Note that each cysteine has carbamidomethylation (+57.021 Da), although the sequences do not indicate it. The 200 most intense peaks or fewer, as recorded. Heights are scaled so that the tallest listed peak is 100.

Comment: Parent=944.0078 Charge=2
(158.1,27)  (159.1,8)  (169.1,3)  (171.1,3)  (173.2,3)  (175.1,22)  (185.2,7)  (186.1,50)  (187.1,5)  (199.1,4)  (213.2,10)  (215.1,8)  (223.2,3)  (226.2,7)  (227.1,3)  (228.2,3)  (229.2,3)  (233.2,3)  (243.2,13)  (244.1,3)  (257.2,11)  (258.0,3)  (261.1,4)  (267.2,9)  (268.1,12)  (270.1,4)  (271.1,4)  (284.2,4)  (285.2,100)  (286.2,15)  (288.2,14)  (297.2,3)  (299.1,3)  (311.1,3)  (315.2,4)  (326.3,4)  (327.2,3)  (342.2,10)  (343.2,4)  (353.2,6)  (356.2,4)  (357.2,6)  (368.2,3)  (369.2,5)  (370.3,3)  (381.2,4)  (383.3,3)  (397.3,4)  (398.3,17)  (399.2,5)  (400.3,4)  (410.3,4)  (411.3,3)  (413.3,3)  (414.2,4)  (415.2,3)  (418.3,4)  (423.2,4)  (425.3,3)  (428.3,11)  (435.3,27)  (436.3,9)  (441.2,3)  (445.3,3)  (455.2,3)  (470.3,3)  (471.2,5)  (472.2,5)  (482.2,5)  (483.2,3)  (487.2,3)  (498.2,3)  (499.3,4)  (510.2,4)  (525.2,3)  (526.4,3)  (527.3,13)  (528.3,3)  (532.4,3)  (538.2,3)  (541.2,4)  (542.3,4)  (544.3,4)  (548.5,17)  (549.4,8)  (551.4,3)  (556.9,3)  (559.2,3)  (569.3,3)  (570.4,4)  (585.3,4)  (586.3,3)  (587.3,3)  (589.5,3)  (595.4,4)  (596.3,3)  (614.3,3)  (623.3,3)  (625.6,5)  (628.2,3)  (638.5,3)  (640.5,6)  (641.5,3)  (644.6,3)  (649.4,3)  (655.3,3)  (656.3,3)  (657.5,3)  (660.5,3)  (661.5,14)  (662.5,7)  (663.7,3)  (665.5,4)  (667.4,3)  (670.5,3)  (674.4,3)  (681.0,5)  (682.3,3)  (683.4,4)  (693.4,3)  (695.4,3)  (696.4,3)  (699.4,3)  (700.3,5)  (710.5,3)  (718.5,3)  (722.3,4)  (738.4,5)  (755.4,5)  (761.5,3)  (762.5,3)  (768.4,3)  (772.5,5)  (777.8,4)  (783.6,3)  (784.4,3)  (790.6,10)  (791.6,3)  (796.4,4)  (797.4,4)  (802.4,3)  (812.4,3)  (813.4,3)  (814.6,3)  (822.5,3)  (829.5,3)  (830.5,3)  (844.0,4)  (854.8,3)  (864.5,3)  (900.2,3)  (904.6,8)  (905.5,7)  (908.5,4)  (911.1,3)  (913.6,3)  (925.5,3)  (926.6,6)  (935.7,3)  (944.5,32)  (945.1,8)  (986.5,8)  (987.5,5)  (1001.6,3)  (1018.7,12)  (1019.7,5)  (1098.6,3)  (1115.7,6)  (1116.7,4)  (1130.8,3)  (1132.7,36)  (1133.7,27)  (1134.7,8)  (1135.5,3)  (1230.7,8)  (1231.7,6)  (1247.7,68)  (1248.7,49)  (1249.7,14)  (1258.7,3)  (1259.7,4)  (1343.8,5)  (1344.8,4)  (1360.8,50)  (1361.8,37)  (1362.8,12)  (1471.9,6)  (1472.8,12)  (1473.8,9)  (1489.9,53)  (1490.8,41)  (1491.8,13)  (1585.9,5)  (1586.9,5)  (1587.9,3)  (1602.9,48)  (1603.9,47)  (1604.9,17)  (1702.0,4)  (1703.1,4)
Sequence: NAVLEIDNNNELLFLR, probability 99%
Precursor mass error: +6.0 ppm; Bonds covered: 14 of 15; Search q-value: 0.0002; Protein match: Dynein light chain roadblock (Tb10.389.0350, Q388T6); Residues: 65-80; Protein's organism: Trypanosoma brucei; Residues whose order the peaks leave open: N1-A2
Fragment matches: 158.1 [a2 or y1-17], 169.1 [b2-17], 175.1 [y1], 186.1 [b2], 257.2 [a3], 267.2 [b3-18], 268.1 [b3-17], 285.2 [b3], 288.2 [y2], 381.2 [b4-17], 398.3 [b4], 399.2 [b4 isotope], 418.3 [y3-17], 435.3 [y3], 436.3 [y3 isotope], 499.3 [a5], 527.3 [b5], 528.3 [b5 isotope], 548.5 [y4], 549.4 [y4 isotope], 623.3 [b6-17], 640.5 [b6], 641.5 [b6 isotope], 661.5 [y5], 662.5 [y5 isotope], 738.4 [b7-17], 755.4 [b7], 772.5 [y6-18], 790.6 [y6], 791.6 [y6 isotope], 904.6 [y7], 1018.7 [y8], 1019.7 [y8 isotope], 1132.7 [y9], 1133.7 [y9 isotope], 1230.7 [y10-17], 1231.7 [y10-17 isotope], 1247.7 [y10], 1248.7 [y10 isotope], 1343.8 [y11-17], 1344.8 [y11-17 isotope], 1360.8 [y11], 1361.8 [y11 isotope], 1471.9 [y12-18], 1472.8 [y12-17], 1473.8 [y12-17 isotope], 1489.9 [y12], 1490.8 [y12 isotope], 1602.9 [y13], 1603.9 [y13 isotope], 1702.0 [y14], 1703.1 [y14 isotope]

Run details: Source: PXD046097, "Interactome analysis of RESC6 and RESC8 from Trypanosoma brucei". This sample is of Trypanosoma brucei origin. The study asks how the organizer protein RESC14 shapes protein interactions within the RNA editing substrate binding complex in Trypanosoma brucei mitochondria. RESC6 and RESC8 were TurboID-tagged in a RESC14 RNAi background, biotinylated mitochondrial proteins were pulled down with streptavidin, and the parental 29-13 cells served as the negative control. Experimental condition: strain: procyclic form 29-13; material: mitochondrial extract; extract: streptavidin pulldown of biotinylated proteins; genotype: RESC8-TurboID, RESC14 RNAi. The peptides come from proteins digested with trypsin. Acquisition details: instrument Orbitrap Fusion Lumos, fragmentation HCD. Fragment tolerance: 0.5 m/z.